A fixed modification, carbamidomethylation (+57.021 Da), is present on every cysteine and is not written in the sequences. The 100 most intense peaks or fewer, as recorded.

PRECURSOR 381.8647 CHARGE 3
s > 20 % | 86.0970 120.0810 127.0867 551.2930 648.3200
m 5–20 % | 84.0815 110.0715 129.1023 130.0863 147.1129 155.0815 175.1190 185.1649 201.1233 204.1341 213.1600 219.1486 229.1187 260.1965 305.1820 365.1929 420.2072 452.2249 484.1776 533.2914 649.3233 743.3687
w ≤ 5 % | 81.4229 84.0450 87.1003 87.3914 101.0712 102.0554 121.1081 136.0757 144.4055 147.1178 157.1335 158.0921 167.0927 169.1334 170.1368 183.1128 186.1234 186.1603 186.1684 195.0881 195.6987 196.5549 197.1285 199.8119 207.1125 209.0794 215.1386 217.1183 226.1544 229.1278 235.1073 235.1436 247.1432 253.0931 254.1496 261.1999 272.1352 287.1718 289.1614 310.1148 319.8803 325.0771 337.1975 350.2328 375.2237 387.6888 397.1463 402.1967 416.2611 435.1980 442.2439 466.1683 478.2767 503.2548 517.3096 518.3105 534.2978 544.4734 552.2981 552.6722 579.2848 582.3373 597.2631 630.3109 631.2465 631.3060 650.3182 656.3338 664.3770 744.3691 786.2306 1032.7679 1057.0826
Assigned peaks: 147.1129 y1 +K; 260.1965 y2 +L; 375.2237 y3 +D; 656.3338 y6 +SGH; 743.3687 y7 +S; 155.0815 b2 +GP; 254.1496 b3 +V; 129.1023 y1-H2O; 130.0863 y1-NH3; 551.2930 y5-H2O; 127.0867 a2; 226.1544 a3; 167.0927 GH-CO internal; 169.1334 PV-CO internal; 195.0881 GH internal; 197.1285 PV internal; 201.1233 DL-CO internal; 207.1125 FS-CO internal; 219.1486 VF-CO internal; 229.1187 DL internal; 235.1073 FS internal; 247.1432 VF internal; 253.0931 HD internal; 310.1148 GHD internal; 397.1463 SGHD internal; 84.0815 immonium K-NH3; 86.0970 immonium L/I; 110.0715 immonium H; 120.0810 immonium F; 87.1003 immonium L/I 13C; 170.1368 PV-CO internal 13C; 261.1999 y2 13C; 552.2981 y5-H2O 13C; 744.3691 y7 13C
Potential peptides:
* GPVFSSGHDLK [very high]
Elemental formula: C51H78N14O16 | Monoisotopic mass: 1142.5720 Da | Error: +0.2 ppm | Explained intensity: 59% | Taxon: Sparus aurata | Observed mass: 1142.572 Da | Residues whose order the peaks leave open: G1-P2, S6-H8

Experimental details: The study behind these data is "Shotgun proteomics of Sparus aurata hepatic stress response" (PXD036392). The material is from Sparus aurata. Experimental condition: material: liver; trial: net handling; time: 45 days. Protease for the digest: trypsin. Instrument of acquisition: Q Exactive.